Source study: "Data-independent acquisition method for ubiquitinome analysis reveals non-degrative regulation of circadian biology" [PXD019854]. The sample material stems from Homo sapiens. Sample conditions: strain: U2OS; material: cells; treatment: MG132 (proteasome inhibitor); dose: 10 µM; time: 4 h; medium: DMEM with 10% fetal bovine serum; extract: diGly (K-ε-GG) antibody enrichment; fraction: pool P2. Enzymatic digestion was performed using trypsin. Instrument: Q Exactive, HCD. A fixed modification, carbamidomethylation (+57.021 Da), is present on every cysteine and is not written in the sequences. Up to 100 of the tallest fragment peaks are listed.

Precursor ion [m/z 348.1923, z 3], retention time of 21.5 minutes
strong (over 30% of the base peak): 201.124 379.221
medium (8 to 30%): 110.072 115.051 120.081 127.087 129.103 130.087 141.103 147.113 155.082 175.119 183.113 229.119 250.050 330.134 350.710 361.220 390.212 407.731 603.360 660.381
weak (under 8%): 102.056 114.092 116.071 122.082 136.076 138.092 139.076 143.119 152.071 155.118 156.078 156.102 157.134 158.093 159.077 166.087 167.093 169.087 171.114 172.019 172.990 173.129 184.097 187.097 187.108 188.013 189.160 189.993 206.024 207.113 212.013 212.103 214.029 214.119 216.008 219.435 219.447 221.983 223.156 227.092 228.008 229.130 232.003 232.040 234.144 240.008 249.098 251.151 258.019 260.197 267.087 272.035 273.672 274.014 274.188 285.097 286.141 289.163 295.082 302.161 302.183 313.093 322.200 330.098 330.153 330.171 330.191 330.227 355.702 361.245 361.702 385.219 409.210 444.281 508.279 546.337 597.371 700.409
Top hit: DLGPGK[GG]SVR
P(correct): 99%
Molecular formula: C43H75N15O15; Share of listed intensity explained: 36%; Bonds covered: 7 of 8; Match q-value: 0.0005; Species: Homo sapiens; Order taken from the database: D1-L2
Interpreted peaks: 158.093 -> y1-17, 175.119 -> y1, 201.124 -> a2, 212.103 -> internal-GPG, 229.119 -> b2, 274.188 -> y2, 286.141 -> b3, 302.183 -> y4^2, 361.220 -> y3, 379.221 -> y6^2, 407.731 -> y7^2, 603.360 -> y4, 660.381 -> y5